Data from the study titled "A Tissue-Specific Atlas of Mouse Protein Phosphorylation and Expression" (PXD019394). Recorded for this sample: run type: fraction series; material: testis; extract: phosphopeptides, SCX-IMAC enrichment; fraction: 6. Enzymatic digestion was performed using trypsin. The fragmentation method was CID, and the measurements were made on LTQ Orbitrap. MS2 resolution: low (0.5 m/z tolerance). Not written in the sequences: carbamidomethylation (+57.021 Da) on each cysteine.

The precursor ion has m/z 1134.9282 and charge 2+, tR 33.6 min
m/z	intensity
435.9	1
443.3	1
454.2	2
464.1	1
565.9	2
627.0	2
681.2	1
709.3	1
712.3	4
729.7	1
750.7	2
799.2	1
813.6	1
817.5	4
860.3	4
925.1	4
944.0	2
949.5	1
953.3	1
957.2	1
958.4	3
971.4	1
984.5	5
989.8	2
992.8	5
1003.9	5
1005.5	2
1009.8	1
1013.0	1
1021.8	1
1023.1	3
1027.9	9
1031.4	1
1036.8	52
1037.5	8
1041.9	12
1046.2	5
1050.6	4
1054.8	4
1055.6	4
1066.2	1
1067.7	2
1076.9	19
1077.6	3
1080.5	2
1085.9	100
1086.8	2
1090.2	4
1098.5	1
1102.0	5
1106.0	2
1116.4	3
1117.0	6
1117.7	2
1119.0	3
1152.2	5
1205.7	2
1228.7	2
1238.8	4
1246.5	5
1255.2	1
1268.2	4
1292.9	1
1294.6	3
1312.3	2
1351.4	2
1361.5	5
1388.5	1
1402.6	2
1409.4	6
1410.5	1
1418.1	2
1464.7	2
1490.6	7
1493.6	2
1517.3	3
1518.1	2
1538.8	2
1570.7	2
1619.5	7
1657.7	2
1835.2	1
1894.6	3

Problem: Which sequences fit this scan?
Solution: ADS[Phospho]ES[Phospho]EEDEQESEEVRLK (99%)

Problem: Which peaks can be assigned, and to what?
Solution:
ion	m/z
y7	860.3
b8-H3PO4	925.1
y15 2+	958.4
y16-H3PO4 2+	992.8
b8	1023.1
y16 2+	1041.9
y17-H3PO4 2+	1050.6
precursor-H3PO4 2+	1085.9
b9	1152.2
y10-H2O	1228.7
y10	1246.5
y11	1361.5
b11	1409.4
b11 M+1	1410.5
y12	1490.6
y13	1619.5

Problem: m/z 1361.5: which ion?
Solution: The ion at m/z 1361.5 is y11, corresponding to the last 11 residues (DEQESEEVRLK), charge 1+.